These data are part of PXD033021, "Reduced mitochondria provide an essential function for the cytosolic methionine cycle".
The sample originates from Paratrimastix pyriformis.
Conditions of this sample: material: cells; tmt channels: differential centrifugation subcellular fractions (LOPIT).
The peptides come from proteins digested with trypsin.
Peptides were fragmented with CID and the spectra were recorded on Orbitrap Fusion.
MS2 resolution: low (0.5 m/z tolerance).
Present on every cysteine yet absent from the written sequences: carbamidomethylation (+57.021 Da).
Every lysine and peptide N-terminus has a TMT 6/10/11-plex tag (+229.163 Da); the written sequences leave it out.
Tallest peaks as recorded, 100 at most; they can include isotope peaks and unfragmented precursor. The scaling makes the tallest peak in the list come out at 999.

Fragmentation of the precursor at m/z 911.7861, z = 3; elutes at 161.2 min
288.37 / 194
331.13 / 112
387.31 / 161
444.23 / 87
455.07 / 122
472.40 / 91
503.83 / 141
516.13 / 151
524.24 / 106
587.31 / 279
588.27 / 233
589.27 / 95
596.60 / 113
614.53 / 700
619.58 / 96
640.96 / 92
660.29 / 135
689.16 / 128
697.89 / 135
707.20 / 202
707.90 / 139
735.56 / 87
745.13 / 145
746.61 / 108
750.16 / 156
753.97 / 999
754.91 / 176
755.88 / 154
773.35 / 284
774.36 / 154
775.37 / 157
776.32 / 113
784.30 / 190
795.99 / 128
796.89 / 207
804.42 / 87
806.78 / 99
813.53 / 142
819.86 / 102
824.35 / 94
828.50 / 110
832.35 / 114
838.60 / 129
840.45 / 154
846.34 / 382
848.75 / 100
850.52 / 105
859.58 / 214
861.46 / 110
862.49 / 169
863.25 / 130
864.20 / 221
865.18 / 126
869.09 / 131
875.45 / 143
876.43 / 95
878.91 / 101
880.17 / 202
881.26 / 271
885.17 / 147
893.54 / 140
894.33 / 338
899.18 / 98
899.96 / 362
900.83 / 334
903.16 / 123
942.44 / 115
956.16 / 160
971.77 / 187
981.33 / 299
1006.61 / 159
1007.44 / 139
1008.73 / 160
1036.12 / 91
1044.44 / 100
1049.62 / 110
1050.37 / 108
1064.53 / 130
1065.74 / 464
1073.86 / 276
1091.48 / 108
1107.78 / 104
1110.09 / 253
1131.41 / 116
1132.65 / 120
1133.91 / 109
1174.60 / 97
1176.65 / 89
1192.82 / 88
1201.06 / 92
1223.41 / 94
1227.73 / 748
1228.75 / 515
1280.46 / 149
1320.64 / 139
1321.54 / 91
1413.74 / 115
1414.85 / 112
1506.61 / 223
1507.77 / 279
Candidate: TITTEACGEQWPEDLWAEVLR (confidence 99%)
Formula: C118[13C]4H186N29[15N]O39S
Calculated mass: 2732.3319 Da
Share of listed intensity explained: 33%
Neutral mass: 2732.336 Da
Interpreted peaks: b11^2+ = 753.97, y10 = 1227.73, y10^2+ = 614.53, y10 isotope = 1228.75, b6 = 846.34, y6 = 773.35, y5 = 587.31, b16^2+ = 1073.86, b11 = 1506.61, y3 = 387.31, b5 = 775.37, y6 isotope = 774.36, y4 = 516.13, b10 = 1320.64, y11 = 1413.74, y11 isotope = 1414.85, b1 = 331.13, b6-H2O = 828.50, y17^2+ = 1044.44, b10 isotope = 1321.54, b2 = 444.23